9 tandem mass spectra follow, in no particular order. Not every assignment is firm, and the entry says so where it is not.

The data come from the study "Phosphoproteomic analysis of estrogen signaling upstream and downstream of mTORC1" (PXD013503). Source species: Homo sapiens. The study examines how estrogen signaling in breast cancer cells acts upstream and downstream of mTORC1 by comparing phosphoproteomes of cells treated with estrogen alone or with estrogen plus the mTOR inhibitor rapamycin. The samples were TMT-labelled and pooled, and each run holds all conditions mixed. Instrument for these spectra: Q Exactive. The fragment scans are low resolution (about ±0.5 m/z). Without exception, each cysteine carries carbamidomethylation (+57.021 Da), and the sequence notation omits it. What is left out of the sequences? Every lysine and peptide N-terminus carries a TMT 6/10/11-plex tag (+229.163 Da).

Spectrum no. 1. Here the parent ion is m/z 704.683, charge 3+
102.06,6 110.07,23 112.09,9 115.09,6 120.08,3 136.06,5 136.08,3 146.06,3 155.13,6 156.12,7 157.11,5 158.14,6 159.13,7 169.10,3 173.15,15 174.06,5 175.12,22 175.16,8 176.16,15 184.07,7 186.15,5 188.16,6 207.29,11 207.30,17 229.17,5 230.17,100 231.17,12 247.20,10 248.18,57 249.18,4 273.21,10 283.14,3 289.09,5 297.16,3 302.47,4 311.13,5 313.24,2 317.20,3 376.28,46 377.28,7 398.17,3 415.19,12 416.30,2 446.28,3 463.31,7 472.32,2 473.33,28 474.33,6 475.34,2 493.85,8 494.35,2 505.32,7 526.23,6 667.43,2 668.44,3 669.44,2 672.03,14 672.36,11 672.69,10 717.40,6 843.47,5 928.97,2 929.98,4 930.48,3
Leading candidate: unassigned
Precursor neutral mass: 2111.027 Da

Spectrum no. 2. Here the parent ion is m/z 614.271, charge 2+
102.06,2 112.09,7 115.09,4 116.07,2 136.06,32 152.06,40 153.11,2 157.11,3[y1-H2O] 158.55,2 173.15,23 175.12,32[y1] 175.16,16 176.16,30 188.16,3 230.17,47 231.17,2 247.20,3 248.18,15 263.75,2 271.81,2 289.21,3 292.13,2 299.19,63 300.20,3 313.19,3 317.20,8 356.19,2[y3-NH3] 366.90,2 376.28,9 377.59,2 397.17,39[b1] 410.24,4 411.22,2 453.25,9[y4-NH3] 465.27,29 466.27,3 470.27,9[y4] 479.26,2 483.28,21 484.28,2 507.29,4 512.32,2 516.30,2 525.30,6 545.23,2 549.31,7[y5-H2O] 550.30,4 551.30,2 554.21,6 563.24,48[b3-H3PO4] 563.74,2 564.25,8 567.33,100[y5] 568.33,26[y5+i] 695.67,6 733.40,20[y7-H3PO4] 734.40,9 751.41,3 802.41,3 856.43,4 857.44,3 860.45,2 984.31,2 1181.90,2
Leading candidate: S(ph)PS(ph)PPPTR, 99%
Elemental formula: C44[13C]4H81N12[15N]O20P2; Calculated monoisotopic mass: 1226.5301 Da; From protein: Serine/arginine repetitive matrix protein 1 (SRRM1, Q8IYB3); Taxon: Homo sapiens; Precursor neutral mass: 1226.527 Da

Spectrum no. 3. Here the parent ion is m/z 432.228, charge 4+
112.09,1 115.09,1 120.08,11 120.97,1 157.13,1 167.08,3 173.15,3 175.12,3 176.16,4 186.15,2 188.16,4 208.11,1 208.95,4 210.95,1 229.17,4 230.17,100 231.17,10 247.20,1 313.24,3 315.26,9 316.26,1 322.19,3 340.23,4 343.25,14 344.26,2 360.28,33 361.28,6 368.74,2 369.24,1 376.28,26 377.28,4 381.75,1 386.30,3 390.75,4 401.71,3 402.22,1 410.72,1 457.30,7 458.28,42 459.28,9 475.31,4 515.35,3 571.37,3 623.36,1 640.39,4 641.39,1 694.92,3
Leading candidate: not identified
Precursor neutral mass: 1724.883 Da

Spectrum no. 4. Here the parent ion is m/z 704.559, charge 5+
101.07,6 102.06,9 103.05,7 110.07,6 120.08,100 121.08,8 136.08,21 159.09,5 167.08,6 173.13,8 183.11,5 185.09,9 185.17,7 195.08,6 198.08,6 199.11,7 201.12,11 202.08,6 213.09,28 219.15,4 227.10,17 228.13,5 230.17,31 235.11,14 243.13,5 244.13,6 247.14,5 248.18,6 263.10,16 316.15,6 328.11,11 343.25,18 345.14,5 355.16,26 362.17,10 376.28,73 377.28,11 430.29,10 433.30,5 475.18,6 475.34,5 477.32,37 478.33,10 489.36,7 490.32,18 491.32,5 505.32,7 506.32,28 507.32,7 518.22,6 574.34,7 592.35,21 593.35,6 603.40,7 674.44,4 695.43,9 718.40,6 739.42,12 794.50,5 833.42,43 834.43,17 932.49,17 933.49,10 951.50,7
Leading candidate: unknown
Precursor neutral mass: 3517.759 Da

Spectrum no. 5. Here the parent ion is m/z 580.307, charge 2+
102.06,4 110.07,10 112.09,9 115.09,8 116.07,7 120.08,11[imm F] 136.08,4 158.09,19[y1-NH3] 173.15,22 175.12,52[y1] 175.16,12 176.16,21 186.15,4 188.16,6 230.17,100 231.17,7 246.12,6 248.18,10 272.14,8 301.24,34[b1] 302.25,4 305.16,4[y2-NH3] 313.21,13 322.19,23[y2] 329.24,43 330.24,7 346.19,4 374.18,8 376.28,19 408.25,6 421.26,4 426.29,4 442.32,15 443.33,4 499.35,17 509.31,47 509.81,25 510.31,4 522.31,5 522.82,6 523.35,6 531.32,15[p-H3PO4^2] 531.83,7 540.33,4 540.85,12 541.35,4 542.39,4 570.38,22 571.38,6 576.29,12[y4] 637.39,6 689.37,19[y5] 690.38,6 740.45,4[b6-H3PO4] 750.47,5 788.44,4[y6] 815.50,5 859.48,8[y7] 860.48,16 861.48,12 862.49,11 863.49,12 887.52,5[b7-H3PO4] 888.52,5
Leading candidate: AAVLSS(ph)FR, 65%; AAVLS(ph)SFR, 30%
Same sequence; the site is what is uncertain.
Precursor neutral mass: 1158.599 Da

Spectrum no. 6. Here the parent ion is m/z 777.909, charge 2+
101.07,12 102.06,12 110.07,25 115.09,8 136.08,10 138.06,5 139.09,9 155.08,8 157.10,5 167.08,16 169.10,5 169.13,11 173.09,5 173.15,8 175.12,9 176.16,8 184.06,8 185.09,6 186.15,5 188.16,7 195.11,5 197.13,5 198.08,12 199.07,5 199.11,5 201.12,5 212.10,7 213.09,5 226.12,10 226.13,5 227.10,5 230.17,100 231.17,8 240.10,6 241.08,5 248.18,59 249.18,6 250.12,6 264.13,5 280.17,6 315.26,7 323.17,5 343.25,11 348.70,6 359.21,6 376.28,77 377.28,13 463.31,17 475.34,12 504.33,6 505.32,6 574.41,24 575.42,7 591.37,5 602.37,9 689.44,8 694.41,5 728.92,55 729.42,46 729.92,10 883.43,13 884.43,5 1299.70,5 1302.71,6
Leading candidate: unassigned
Precursor neutral mass: 1553.803 Da

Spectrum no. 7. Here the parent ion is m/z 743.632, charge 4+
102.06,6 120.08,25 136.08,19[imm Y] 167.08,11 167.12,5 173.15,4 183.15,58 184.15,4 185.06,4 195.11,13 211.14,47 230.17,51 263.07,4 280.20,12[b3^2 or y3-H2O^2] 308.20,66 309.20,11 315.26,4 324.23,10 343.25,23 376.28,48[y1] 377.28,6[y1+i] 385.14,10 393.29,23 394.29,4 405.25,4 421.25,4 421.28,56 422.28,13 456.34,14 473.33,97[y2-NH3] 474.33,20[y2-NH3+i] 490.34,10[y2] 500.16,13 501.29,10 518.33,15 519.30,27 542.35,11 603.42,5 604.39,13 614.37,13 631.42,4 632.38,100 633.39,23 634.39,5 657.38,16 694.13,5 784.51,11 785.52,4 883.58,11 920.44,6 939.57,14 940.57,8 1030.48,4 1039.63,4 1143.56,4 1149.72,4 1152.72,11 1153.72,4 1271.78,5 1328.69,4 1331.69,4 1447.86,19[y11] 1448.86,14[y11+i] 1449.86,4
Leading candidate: TEVYKECRS(ph)AHVIEPGSNK, 25%; TEVYKECRSAHVIEPGS(ph)NK, 15%
Same sequence; the site is what is uncertain.
Precursor neutral mass: 2970.499 Da

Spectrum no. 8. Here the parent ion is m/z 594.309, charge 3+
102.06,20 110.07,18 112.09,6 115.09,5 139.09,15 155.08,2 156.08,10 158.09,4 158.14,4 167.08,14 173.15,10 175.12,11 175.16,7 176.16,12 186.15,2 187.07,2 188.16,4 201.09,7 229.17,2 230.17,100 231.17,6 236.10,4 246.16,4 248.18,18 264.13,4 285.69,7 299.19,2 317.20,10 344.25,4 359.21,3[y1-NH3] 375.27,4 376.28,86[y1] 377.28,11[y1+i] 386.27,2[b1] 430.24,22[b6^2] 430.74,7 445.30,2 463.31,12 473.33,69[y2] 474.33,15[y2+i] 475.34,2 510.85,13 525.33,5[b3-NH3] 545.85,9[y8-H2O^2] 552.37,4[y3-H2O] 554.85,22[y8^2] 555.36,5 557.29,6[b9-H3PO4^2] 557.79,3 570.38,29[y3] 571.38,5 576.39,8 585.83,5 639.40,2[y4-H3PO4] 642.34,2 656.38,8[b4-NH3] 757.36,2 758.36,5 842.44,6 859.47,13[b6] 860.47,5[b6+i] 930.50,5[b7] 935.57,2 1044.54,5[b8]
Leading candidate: RVGMADANS(ph)PPK, 90%
Elemental formula: C67[13C]8H128N19[15N]2O24PS; Calculated monoisotopic mass: 1779.9109 Da; Precursor neutral mass: 1779.905 Da

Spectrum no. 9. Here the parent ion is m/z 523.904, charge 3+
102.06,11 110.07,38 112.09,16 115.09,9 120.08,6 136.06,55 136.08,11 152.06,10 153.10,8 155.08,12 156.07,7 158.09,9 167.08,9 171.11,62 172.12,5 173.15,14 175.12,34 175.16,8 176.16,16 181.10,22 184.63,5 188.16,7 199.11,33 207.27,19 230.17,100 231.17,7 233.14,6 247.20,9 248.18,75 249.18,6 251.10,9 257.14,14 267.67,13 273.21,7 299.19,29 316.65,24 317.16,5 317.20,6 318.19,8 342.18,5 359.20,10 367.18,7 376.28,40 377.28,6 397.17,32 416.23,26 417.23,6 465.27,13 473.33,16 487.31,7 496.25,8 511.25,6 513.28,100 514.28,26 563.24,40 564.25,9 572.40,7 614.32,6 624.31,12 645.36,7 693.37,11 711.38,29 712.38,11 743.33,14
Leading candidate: no confident match
Precursor neutral mass: 1568.690 Da